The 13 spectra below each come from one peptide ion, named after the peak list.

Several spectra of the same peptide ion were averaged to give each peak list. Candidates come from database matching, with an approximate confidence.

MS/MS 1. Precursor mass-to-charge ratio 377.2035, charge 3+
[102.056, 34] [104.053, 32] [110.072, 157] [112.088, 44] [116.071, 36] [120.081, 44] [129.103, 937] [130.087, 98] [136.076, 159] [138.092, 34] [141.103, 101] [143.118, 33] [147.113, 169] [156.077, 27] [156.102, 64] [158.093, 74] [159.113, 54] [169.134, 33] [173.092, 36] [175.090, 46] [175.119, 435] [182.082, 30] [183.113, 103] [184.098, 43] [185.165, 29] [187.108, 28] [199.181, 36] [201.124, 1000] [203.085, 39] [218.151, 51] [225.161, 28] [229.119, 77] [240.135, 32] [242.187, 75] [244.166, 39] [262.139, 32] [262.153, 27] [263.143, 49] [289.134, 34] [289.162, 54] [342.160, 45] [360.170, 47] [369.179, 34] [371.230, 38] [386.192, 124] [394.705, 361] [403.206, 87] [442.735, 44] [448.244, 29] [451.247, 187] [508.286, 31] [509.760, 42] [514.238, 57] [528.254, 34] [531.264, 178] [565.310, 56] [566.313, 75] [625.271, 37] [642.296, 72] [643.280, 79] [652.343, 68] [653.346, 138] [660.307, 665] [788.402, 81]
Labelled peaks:
- y(1)+, 175.119
- y(2)+, 289.162
- y(3)+, 403.206
- y(4)+, 531.264
- y(5)+, 660.307
- y(6)+, 788.402
- y(6)++, 394.705
- y(7)++, 451.247
- b(2)+, 229.119
- y(1)-NH3+, 158.093
- y(4)-NH3+, 514.238
- y(5)-H2O+, 642.296
- y(5)-NH3+, 643.280
- y(7)-NH3++, 442.735
- a(2)+, 201.124
- precursor++, 565.310
- LK internal, 242.187
- LKE internal, 371.230
- immonium E, 102.056
- immonium R-NH3, 112.088
First choice: DLLKEQNNR
Match probability: 99%

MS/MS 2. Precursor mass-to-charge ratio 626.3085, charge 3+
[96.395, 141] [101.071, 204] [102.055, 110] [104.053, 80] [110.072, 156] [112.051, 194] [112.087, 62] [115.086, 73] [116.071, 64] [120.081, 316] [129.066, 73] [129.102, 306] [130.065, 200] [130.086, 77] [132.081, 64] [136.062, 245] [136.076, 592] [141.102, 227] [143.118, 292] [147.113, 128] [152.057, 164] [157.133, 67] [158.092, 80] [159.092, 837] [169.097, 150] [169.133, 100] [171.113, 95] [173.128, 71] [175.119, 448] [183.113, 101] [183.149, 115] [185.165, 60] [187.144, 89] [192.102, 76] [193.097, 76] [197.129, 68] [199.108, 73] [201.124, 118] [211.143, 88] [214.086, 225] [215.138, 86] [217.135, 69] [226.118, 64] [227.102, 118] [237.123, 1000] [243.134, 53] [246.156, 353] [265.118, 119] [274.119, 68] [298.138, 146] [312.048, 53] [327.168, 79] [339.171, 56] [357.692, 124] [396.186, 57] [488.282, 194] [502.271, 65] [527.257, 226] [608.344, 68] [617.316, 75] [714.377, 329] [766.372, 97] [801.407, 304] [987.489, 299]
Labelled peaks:
- y(1)+, 175.119
- y(2)+, 246.156
- y(6)+, 766.372
- b(2)+, 169.097
- y(1)-NH3+, 158.092
- a(2)+, 141.102
- immonium E, 102.055
- immonium M, 104.053
- immonium R-NH3, 112.087
- immonium Y, 136.076
First choice: APADAPLMTDKYEIDAR
Match probability: 90%

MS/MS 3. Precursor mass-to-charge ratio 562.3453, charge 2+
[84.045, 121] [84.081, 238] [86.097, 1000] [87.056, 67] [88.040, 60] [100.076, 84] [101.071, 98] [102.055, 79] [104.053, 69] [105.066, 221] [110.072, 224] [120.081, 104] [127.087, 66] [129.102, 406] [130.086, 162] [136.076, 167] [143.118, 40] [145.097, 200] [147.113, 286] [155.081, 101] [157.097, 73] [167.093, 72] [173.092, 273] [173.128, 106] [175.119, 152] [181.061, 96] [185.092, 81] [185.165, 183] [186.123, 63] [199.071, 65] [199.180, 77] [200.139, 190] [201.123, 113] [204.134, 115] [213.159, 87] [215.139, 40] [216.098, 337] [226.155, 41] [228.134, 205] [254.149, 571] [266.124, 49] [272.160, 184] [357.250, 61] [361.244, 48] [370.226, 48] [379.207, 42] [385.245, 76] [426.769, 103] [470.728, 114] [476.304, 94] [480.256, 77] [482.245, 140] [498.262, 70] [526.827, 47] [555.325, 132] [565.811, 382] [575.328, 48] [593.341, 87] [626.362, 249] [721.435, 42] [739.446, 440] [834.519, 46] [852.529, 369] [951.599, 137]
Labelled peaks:
- y(2)+, 204.134
- y(5)+, 555.325
- y(6)+, 626.362
- y(7)+, 739.446
- y(7)++, 370.226
- y(8)+, 852.529
- y(8)++, 426.769
- y(9)+, 951.599
- y(9)++, 476.304
- y(10)++, 526.827
- b(2)+, 173.092
- b(3)+, 272.160
- b(4)+, 385.245
- y(2)-H2O+, 186.123
- y(7)-H2O+, 721.435
- y(8)-H2O+, 834.519
- b(2)-H2O+, 155.081
- b(3)-H2O+, 254.149
- a(2)+, 145.097
- a(4)+, 357.250
- TV-CO internal, 173.128
- VI-CO internal, 185.165
- TV internal, 201.123
- VI internal, 213.159
- TI internal, 215.139
- immonium K-NH3, 84.081
- immonium L/I, 86.097
- immonium H, 110.072
First choice: ATVILAHTIKG
Match probability: 99%

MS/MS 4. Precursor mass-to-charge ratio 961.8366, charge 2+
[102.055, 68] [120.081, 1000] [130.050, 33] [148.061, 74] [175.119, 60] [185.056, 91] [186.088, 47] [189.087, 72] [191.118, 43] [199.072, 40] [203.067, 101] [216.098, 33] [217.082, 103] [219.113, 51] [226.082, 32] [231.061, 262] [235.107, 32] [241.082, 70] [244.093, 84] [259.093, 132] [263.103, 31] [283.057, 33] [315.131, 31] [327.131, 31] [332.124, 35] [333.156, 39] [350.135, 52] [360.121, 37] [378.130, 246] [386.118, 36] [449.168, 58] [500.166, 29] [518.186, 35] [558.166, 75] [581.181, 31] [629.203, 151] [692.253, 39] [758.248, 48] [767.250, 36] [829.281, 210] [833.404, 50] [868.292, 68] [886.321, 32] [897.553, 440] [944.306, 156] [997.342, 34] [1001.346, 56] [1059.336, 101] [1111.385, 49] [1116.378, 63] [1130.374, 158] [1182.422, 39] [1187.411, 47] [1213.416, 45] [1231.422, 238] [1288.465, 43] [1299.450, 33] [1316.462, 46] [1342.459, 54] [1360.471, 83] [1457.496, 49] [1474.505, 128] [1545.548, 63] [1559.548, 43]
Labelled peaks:
- y(1)+, 148.061
- y(5)+, 558.166
- y(6)+, 629.203
- y(7)+, 758.248
- y(8)+, 829.281
- y(9)+, 944.306
- y(10)+, 1059.336
- y(11)+, 1130.374
- y(12)+, 1231.422
- y(13)+, 1360.471
- y(14)+, 1474.505
- y(15)+, 1545.548
- b(2)+, 231.061
- b(3)+, 378.130
- b(4)+, 449.168
- b(6)+, 692.253
- b(15)+, 1559.548
- y(1)-H2O+, 130.050
- y(2)-H2O+, 259.093
- y(12)-H2O+, 1213.416
- y(13)-H2O+, 1342.459
- b(3)-H2O+, 360.121
- a(2)+, 203.067
- a(3)+, 350.135
- AN internal, 186.088
- SE-CO internal, 189.087
- FA-CO internal, 191.118
- SE-H2O internal, 199.072
- NE-CO internal, 216.098
- SE internal, 217.082
- FA internal, 219.113
- NE-H2O internal, 226.082
- DF-CO internal, 235.107
- NE internal, 244.093
- DF internal, 263.103
- ANE internal, 315.131
- FAN internal, 333.156
- immonium E, 102.055
- immonium F, 120.081
First choice: DDFANETADDAEAGDSEE plus a sodium ion in place of a proton (+21.982 Da), site not determined
Match probability: 99%

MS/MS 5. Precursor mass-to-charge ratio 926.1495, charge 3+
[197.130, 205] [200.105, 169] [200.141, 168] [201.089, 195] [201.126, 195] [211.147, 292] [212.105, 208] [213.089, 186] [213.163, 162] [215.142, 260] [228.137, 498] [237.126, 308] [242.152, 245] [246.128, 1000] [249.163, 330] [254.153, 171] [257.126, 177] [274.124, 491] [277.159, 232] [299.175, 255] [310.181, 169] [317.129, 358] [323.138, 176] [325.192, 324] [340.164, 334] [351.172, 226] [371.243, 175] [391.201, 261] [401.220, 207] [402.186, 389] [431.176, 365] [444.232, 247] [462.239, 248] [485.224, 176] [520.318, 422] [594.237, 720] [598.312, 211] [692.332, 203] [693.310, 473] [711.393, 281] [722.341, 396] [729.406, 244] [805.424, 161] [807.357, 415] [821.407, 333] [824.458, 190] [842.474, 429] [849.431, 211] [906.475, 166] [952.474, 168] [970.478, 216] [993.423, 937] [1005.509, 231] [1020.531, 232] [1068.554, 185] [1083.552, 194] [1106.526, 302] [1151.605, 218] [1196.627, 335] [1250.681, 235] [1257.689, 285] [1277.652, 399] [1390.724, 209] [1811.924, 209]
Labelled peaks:
- y(2)+, 237.126
- y(3)+, 351.172
- b(2)+, 274.124
- b(3)+, 402.186
- b(6)+, 729.406
- b(7)+, 842.474
- b(15)+, 1811.924
- b(15)++, 906.475
- b(4)-H2O+, 485.224
- b(5)-H2O+, 598.312
- b(6)-H2O+, 711.393
- b(7)-H2O+, 824.458
- a(2)+, 246.128
- LNA internal, 299.175
- YLN internal, 391.201
- YLNA internal, 462.239
First choice: C[Carbamidomethyl]LQTLLLLAQEEDRQPLQYLNAF
Match probability: 90%

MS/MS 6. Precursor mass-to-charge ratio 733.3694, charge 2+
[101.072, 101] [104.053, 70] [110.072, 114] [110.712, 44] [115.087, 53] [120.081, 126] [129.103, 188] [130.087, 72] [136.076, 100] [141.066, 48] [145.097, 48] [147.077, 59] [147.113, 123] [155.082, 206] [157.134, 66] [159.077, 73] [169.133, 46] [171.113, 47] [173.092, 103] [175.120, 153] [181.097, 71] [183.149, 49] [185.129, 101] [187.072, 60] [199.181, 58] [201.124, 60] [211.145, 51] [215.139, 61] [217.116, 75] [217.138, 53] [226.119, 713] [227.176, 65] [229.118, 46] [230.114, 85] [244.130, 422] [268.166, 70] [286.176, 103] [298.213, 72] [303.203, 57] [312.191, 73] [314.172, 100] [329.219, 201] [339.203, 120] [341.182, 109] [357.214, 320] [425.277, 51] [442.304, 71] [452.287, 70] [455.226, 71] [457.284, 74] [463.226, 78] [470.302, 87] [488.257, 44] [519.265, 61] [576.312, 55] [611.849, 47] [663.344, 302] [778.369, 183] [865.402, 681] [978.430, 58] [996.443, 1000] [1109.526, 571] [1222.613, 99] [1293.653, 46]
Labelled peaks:
- y(1)+, 175.120
- y(4)+, 463.226
- y(5)+, 576.312
- y(6)+, 663.344
- y(7)+, 778.369
- y(8)+, 865.402
- y(9)+, 996.443
- y(10)+, 1109.526
- y(11)+, 1222.613
- y(12)+, 1293.653
- b(2)+, 173.092
- b(3)+, 244.130
- b(4)+, 357.214
- b(5)+, 470.302
- y(9)-H2O+, 978.430
- b(2)-H2O+, 155.082
- b(3)-H2O+, 226.119
- b(4)-H2O+, 339.203
- b(5)-H2O+, 452.287
- a(2)+, 145.097
- a(4)+, 329.219
- a(5)+, 442.304
- AL-CO internal, 157.134
- AL internal, 185.129
- LL-CO internal, 199.181
- SL internal, 201.124
- LL internal, 227.176
- TAL-H2O internal, 268.166
- TAL internal, 286.176
- ALL internal, 298.213
- immonium M, 104.053
First choice: ATALLMSDSLNSSR
Match probability: 99%

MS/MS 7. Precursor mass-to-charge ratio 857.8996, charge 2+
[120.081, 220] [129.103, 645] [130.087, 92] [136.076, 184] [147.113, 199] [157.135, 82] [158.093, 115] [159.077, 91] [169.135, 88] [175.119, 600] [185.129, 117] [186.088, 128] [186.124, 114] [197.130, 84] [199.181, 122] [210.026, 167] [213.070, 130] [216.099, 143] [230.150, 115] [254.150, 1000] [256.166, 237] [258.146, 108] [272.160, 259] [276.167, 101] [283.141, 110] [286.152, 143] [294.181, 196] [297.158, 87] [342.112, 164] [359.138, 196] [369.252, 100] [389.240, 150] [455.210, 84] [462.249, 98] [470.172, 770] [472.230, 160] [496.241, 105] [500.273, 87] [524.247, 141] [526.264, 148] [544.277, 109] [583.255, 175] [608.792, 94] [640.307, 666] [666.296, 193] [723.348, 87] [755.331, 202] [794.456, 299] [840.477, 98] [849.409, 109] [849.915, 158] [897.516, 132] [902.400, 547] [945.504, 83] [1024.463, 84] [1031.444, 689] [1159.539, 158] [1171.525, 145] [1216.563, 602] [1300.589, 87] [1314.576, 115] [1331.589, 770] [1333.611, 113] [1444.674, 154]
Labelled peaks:
- y(1)+, 147.113
- y(2)+, 294.181
- y(4)+, 496.241
- y(9)+, 1024.463
- y(10)+, 1171.525
- y(11)+, 1300.589
- b(2)+, 186.088
- b(5)+, 544.277
- y(1)-H2O+, 129.103
- y(1)-NH3+, 130.087
- y(2)-H2O+, 276.167
- b(5)-H2O+, 526.264
- a(2)+, 158.093
- immonium F, 120.081
First choice: ANTKEFADNLDSDFK
Match probability: 90%

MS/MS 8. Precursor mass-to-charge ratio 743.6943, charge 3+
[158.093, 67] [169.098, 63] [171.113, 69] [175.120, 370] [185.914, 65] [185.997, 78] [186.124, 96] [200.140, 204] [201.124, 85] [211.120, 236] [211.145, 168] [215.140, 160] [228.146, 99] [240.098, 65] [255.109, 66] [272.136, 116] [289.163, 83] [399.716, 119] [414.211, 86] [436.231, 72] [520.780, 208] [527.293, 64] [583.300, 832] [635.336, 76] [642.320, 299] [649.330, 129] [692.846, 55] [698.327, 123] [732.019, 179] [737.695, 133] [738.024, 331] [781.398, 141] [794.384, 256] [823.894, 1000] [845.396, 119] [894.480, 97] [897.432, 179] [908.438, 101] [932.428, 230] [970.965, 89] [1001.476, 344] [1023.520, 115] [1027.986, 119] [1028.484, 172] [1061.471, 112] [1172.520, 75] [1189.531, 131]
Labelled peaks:
- y(1)+, 175.120
- y(2)+, 289.163
- y(3)+, 436.231
- y(4)+, 583.300
- y(5)+, 698.327
- y(6)+, 845.396
- y(7)+, 932.428
- y(8)+, 1061.471
- y(9)+, 1189.531
- y(12)++, 794.384
- y(14)++, 908.438
- y(16)++, 1001.476
- b(2)+, 228.146
- b(4)+, 414.211
- b(5)+, 527.293
- b(6)+, 642.320
- b(7)++, 399.716
- b(9)++, 520.780
- b(11)++, 649.330
- b(12)++, 692.846
- b(14)++, 823.894
- b(15)++, 897.432
- b(16)++, 970.965
- b(17)++, 1027.986
- y(1)-NH3+, 158.093
- y(2)-NH3+, 272.136
- b(2)-NH3+, 211.120
- b(7)-NH3+, 781.398
- b(8)-NH3+, 894.480
- b(9)-NH3+, 1023.520
- precursor-H2O+++, 737.695
- precursor-NH3+++, 738.024
- b(17)++ 13C, 1028.484
First choice: ARGELDRIEQESFDFFNR
Match probability: 99%

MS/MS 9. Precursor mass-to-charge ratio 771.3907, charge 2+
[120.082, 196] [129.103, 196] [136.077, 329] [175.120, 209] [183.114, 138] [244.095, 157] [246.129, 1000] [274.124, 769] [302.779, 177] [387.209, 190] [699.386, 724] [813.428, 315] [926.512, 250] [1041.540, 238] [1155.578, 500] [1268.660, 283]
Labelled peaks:
- y(1)+, 175.120
- y(6)+, 699.386
- y(7)+, 813.428
- y(8)+, 926.512
- y(9)+, 1041.540
- y(10)+, 1155.578
- y(11)+, 1268.660
- b(2)+, 274.124
- b(3)+, 387.209
- a(2)+, 246.129
First choice: C[Carbamidomethyl]LINDLNPQAVER
Match probability: 99%

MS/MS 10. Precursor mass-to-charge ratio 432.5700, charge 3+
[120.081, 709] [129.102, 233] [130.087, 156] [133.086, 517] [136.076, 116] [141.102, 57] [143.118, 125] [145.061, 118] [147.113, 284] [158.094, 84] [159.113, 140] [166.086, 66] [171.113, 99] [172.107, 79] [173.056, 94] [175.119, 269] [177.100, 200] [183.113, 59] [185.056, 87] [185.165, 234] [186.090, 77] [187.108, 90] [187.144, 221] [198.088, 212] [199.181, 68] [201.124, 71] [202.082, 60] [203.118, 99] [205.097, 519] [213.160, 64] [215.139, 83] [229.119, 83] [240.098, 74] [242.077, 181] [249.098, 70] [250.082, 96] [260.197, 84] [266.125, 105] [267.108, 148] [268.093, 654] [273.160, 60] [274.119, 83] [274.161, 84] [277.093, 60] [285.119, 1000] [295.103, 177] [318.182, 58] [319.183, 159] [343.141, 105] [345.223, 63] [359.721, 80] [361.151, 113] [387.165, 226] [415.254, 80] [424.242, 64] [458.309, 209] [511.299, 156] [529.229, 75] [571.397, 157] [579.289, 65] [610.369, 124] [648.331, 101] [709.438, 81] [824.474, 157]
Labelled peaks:
- y(1)+, 147.113
- y(4)+, 511.299
- y(5)+, 610.369
- y(6)+, 709.438
- b(2)+, 173.056
- y(1)-H2O+, 129.102
- y(1)-NH3+, 130.087
- b(3)-H2O+, 242.077
- a(2)+, 145.061
First choice: DGSVIDVVHQVK
Match probability: 90%

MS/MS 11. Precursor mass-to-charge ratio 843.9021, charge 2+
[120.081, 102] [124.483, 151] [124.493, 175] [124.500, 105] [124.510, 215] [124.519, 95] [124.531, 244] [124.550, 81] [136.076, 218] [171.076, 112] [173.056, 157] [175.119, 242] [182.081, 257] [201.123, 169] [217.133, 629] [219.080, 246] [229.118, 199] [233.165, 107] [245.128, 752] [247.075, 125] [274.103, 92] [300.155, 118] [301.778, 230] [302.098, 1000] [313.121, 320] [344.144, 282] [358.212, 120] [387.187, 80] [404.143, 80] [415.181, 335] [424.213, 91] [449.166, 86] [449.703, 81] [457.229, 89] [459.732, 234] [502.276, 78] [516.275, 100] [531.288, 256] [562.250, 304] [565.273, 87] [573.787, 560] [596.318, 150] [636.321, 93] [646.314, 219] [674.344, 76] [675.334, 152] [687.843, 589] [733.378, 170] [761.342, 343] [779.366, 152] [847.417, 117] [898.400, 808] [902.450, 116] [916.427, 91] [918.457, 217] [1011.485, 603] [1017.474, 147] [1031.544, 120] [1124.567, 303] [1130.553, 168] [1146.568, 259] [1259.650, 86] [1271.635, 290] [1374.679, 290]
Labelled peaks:
- y(1)+, 175.119
- b(2)+, 173.056
- b(3)+, 302.098
- b(4)+, 415.181
- b(5)+, 562.250
- b(6)+, 675.334
- a(3)+, 274.103
- a(4)+, 387.187
- immonium F, 120.081
First choice: DGEIFLLHDDN[Deamidated]LER
Match probability: 90%

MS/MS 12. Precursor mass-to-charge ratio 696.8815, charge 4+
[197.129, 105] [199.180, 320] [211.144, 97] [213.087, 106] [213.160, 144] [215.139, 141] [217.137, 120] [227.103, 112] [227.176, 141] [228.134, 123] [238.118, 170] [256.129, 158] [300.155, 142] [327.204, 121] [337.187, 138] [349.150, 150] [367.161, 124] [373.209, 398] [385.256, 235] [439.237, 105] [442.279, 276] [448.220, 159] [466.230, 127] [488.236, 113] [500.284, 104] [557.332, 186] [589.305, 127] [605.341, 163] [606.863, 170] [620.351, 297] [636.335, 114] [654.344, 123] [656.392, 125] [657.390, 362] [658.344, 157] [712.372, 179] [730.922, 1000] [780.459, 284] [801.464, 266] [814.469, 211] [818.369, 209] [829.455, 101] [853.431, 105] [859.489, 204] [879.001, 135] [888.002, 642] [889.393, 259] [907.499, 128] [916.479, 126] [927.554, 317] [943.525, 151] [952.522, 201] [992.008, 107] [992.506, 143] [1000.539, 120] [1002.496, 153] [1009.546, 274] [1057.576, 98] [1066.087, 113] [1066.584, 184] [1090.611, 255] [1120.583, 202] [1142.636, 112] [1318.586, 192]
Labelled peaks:
- y(5)+, 656.392
- y(9)++, 557.332
- y(10)++, 606.863
- y(11)++, 657.390
- y(12)++, 730.922
- y(13)++, 780.459
- y(15)++, 859.489
- y(16)++, 888.002
- y(17)++, 952.522
- y(18)++, 1009.546
- y(19)++, 1066.087
- b(3)+, 300.155
- b(7)+, 654.344
- y(16)-H2O++, 879.001
- y(17)-H2O++, 943.525
- y(18)-H2O++, 1000.539
- y(19)-NH3++, 1057.576
- b(7)-H2O+, 636.335
- b(10)-H2O+, 992.506
- PGT-H2O internal, 238.118
- PGT internal, 256.129
- VLN internal, 327.204
- y(19)++ 13C, 1066.584
First choice: AVEPGTVLNEGGTVFTVSLTRPVWVR
Match probability: 90%

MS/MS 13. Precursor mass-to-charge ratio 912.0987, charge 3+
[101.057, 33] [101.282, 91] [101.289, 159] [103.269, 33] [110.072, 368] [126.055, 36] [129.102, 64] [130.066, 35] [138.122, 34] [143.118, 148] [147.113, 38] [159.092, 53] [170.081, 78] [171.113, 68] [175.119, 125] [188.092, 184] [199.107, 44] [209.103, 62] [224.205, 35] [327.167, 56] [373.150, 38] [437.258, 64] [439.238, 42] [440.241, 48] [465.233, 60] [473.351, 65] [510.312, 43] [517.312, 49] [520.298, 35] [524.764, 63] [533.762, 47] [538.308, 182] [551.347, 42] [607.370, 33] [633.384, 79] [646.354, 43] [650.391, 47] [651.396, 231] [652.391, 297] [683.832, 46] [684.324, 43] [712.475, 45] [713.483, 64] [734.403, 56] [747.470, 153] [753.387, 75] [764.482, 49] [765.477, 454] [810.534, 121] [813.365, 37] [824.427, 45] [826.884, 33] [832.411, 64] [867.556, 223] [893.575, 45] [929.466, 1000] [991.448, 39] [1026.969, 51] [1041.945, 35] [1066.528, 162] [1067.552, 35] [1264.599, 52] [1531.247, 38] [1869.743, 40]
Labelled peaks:
- y(1)+, 175.119
- y(4)+, 517.312
- y(5)+, 646.354
- y(7)+, 832.411
- y(8)+, 929.466
- y(8)++, 465.233
- y(9)+, 1066.528
- y(9)++, 533.762
- y(11)++, 683.832
- y(14)++, 813.365
- y(18)++, 991.448
- y(19)++, 1026.969
- b(2)+, 171.113
- b(8)+, 753.387
- b(9)+, 824.427
- y(9)-H2O++, 524.764
- b(4)-H2O+, 327.167
- b(5)-H2O+, 440.241
- a(2)+, 143.118
- HA internal, 209.103
- immonium H, 110.072
- immonium W, 159.092
- y(11)++ 13C, 684.324
First choice: AVSSLSHAAEVGSGDNWHPGEELTQR
Match probability: 90%

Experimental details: Sample from Escherichia coli. The data were collected using HCD fragmentation.